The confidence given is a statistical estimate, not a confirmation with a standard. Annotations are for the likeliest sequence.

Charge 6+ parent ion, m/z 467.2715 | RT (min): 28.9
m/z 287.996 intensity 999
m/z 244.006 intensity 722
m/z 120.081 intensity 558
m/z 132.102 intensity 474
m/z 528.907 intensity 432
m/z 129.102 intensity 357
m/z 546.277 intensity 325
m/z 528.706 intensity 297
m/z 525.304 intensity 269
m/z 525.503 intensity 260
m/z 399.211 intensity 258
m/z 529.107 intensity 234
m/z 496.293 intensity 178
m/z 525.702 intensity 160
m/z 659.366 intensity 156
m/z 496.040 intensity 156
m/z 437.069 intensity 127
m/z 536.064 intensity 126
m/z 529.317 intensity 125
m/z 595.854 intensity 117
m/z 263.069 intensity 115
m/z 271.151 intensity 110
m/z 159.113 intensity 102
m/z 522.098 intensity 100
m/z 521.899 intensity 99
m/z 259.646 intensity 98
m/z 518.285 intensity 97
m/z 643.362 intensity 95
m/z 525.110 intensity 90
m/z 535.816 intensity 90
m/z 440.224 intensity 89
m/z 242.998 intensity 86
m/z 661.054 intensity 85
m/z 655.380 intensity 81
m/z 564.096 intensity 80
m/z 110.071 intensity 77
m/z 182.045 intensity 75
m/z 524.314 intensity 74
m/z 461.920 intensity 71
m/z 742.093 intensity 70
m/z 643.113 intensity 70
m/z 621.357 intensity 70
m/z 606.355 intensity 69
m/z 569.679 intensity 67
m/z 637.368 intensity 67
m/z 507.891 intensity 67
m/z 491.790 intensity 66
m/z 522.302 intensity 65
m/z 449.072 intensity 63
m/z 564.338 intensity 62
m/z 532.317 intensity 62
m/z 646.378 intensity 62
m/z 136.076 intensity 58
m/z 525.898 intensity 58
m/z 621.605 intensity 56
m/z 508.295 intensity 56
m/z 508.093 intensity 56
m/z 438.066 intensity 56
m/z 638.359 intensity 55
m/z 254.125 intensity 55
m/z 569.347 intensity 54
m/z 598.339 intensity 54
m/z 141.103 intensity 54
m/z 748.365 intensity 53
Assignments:
mz,ion
110.07,immonium H
120.08,immonium F
132.10,y1
254.13,b2-NH3
271.15,b2
399.21,b3
518.29,a4
546.28,b4
646.38,y6
659.37,b5
742.09,b19^3+
Assignment: NRQFLFQKKHVGRSKAQVAKESVL
Match probability: 0.90
Next best: none found
Modified residues: none
Precursor error: +0.9 ppm
Matched intensity: 23%
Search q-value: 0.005
Protein match: SUMO-activating enzyme subunit 2 (UBA2, Q9UBT2)
Residues whose order the peaks leave open: N1-R2, F6-V18, K20-V23

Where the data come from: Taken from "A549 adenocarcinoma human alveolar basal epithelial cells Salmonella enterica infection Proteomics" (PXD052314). Species listed for the study: Escherichia coli and Homo sapiens. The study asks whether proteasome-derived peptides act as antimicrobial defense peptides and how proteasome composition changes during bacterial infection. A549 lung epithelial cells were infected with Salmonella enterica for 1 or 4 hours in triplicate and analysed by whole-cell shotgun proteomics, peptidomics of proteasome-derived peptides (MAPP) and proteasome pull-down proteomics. Sample conditions: strain: A549; material: cells. Which protease was used? None; the peptides were measured undigested. Peptides were fragmented with HCD and the spectra were recorded on Orbitrap Exploris 480.